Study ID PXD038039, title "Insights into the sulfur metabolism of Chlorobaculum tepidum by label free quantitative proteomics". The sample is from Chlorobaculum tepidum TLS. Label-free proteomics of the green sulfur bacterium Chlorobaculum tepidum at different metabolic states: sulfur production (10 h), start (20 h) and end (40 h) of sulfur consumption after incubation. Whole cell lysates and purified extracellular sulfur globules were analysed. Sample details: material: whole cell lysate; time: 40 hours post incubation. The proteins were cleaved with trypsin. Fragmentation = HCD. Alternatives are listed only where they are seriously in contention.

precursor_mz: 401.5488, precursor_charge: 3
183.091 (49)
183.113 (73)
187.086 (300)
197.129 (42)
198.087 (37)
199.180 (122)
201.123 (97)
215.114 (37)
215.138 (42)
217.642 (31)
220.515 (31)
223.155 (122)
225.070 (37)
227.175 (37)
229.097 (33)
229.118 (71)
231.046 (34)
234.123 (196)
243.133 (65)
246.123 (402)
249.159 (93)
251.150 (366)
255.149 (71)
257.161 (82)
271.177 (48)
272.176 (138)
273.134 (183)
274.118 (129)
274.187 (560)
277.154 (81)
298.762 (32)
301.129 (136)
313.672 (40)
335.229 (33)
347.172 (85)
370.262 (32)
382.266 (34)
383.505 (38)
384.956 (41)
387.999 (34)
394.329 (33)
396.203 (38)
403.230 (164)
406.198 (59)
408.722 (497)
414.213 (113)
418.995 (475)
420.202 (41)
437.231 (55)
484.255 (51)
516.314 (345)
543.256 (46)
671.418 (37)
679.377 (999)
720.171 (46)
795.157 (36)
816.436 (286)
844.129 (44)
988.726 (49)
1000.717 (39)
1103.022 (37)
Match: SWIHYLEVR (0.99)
Modifications: none
Chemical formula: C57H83N15O14
Calculated monoisotopic mass: 1201.6244 Da
Mass error: +0.1 ppm
Matched intensity: 66%
Bonds covered: 6 of 8
Species: Chlorobaculum tepidum
Neutral mass: 1201.625 Da
Marked peaks:
183.091 (49) "?"
183.113 (73) "?"
187.086 (300) "?"
197.129 (42) "?"
198.087 (37) "?"
199.180 (122) "?"
201.123 (97) "internal EV-CO"
215.114 (37) "?"
215.138 (42) "internal LE-CO"
217.642 (31) "?"
220.515 (31) "?"
223.155 (122) "internal IH-CO"
225.070 (37) "?"
227.175 (37) "?"
229.097 (33) "?"
229.118 (71) "internal EV"
231.046 (34) "?"
234.123 (196) "?"
243.133 (65) "internal LE"
246.123 (402) "a2"
249.159 (93) "internal YL-CO"
251.150 (366) "internal IH"
255.149 (71) "?"
257.161 (82) "y2-NH3"
271.177 (48) "?"
272.176 (138) "?"
273.134 (183) "internal HY-CO"
274.118 (129) "b2"
274.187 (560) "y2"
277.154 (81) "internal YL"
298.762 (32) "?"
301.129 (136) "internal HY"
313.672 (40) "?"
335.229 (33) "?"
347.172 (85) "?"
370.262 (32) "?"
382.266 (34) "?"
383.505 (38) "?"
384.956 (41) "?"
387.999 (34) "?"
394.329 (33) "?"
396.203 (38) "?"
403.230 (164) "y3"
406.198 (59) "internal YLE"
408.722 (497) "y6++"
414.213 (113) "internal IHY"
418.995 (475) "?"
420.202 (41) "?"
437.231 (55) "internal WIH"
484.255 (51) "?"
516.314 (345) "y4"
543.256 (46) "internal HYLE"
671.418 (37) "?"
679.377 (999) "y5"
720.171 (46) "?"
795.157 (36) "?"
816.436 (286) "y6"
844.129 (44) "?"
988.726 (49) "?"
1000.717 (39) "?"
1103.022 (37) "?"